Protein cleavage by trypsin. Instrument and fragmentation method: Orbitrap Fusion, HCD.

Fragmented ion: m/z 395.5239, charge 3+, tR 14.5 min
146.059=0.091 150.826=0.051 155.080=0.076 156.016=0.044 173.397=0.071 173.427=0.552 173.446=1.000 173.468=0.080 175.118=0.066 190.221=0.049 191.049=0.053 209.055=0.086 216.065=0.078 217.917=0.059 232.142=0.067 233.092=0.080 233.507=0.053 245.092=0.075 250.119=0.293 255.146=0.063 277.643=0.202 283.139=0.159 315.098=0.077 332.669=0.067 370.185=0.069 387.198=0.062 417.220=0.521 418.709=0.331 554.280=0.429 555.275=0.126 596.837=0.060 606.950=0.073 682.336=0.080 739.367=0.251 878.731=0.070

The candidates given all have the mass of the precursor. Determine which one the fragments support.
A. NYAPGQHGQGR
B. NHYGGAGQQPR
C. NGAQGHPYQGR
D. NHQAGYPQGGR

Selected: A, NYAPGQHGQGR. The number of matched b and y ions is 9 for A, 1 for B, 2 for C and 3 for D.

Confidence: 99%
Identified fragments:
* 155.080 = int PG
* 175.118 = y1
* 232.142 = y2
* 250.119 = a2
* 277.643 = y5^2
* 283.139 = int PGQ
* 370.185 = y7^2
* 417.220 = y4
* 418.709 = y8^2
* 554.280 = y5
* 682.336 = y6
* 739.367 = y7